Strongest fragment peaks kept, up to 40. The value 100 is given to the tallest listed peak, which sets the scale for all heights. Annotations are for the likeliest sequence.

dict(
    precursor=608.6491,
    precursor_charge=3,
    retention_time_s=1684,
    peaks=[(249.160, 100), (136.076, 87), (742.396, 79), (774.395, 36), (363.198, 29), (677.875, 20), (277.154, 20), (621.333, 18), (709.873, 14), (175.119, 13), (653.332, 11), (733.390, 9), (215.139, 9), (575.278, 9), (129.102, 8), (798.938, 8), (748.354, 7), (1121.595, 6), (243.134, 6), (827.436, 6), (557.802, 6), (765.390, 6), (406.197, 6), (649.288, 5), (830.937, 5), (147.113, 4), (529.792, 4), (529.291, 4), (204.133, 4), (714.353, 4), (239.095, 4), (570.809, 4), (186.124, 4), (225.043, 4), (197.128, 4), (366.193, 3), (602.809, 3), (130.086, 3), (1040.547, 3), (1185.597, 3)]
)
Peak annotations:
175.119	y1 +R
363.198	y3 +ST
575.278	y5 +PD
366.193	y6^2+ +R
529.291	y9^2+ +NVI
602.809	y10^2+ +M(ox)
653.332	y11^2+ +T
709.873	y12^2+ +L
774.395	y13^2+ +E
830.937	y14^2+ +I
277.154	b2 +YI
406.197	b3 +E
714.353	y6-17
827.436	y7-17
1040.547	y9-17
570.809	y10-64^2+
621.333	y11-64^2+
677.875	y12-64^2+
742.396	y13-64^2+
765.390	y13-18^2+
798.938	y14-64^2+
249.160	a2
197.128	internal LT-18
215.139	internal LT
243.134	internal IE
136.076	imm. Y
529.792	y9^2+ M+1
Top hit: YIELTM(ox)NVIRPDSTR
Reliability: 99%
Also possible: none
Formula: C78H130N22O26S; Protein match: Membrane protein (VSAL_I1251, B6EJY9); Protein positions: 54-68; Precursor neutral mass: 1822.925 Da; Residues the ladder does not order: N7-I9, P11-D12, S13-T14

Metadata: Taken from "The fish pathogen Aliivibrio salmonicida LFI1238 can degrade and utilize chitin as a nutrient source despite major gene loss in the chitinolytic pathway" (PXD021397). Organism: Aliivibrio salmonicida LFI1238. Cultures in minimal medium with 1% beta-chitin harvested at mid-exponential phase; supernatant, pellet and chitin-bound fractions; BugBuster lysis, TCA precipitation, short SDS-gel cleanup, in-gel trypsin digestion, C18 ZipTip; label-free LC-MS/MS on Q Exactive. Experimental condition: strain: LFI1238; medium: minimal medium with 1% beta-chitin as sole carbon source; time: mid-exponential phase. Proteins were proteolysed with trypsin. Setup: Q Exactive, HCD.